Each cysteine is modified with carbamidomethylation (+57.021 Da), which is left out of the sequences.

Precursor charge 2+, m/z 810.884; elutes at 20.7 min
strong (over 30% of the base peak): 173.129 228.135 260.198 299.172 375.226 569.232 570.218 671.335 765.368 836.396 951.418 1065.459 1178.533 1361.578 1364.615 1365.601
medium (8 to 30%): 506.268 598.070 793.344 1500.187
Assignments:
* 260.198 = y2
* 375.226 = y3
* 506.268 = y4
* 671.335 = b6
* 836.396 = y7
* 1065.459 = y9
* 1178.533 = y10
* 1361.578 = b12
* 1364.615 = y12
Match: KQDALDNTNDMDLK
Assignment confidence: very high
Calculated monoisotopic mass: 1619.7461 Da | Share of listed intensity explained: 50% | Bonds covered: 8 of 13 | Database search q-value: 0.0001 | Observed mass: 1619.753 Da

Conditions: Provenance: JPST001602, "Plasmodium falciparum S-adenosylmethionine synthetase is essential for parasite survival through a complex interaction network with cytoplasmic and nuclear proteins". Sample details: organism: Plasmodium falciparum; strain: NF54; extract: streptavidin pull-down of biotinylated proteins; method: nanoLC-MS/MS Orbitrap Exploris 480 DDA positive mode. Digestion of the proteins employed trypsin. Fragment ions were generated by HCD.